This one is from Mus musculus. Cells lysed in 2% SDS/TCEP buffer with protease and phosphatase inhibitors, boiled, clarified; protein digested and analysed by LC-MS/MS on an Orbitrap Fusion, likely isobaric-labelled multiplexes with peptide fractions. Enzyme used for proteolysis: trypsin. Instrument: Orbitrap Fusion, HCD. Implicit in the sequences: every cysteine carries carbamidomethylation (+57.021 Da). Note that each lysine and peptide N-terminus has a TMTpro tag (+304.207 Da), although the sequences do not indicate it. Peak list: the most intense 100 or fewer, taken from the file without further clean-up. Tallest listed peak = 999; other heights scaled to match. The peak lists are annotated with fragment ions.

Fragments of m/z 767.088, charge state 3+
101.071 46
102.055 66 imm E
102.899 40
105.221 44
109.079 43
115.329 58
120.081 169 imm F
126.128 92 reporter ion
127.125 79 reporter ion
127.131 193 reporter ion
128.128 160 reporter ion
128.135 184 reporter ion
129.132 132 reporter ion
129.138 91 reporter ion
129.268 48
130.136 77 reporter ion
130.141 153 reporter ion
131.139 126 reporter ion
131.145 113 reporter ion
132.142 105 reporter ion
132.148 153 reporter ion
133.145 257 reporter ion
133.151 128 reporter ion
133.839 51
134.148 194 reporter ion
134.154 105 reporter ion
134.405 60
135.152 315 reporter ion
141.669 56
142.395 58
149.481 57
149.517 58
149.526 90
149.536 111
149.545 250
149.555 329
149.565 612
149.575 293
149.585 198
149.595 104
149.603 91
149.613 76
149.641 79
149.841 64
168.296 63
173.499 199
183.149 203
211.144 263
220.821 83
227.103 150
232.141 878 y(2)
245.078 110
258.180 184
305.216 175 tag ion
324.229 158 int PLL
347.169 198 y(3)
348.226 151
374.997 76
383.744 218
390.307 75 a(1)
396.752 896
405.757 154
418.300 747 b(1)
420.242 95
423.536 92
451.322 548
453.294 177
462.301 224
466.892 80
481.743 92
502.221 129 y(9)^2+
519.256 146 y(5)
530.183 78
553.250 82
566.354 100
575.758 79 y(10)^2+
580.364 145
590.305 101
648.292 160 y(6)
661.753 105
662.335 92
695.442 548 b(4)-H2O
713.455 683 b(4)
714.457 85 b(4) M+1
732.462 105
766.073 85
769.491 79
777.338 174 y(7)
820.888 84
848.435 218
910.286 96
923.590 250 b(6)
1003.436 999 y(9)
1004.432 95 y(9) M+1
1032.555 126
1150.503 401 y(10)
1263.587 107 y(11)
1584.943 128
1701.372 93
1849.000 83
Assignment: LPPTPLLLFPEEEATN[Deamidated]GR
ID confidence: secure
Other possibilities: n/a
Theoretical neutral mass: 2298.2432 Da
Explained intensity: 51%
Backbone bonds with an ion: 11 of 17
From protein: Lipid droplet-regulating VLDL assembly factor AUP1 (Aup1, P70295)
Measured neutral mass: 2298.242 Da
Order not fixed by the main ion series: P2-T4, P5-L6, P10-E11, A14-T15, G17-R18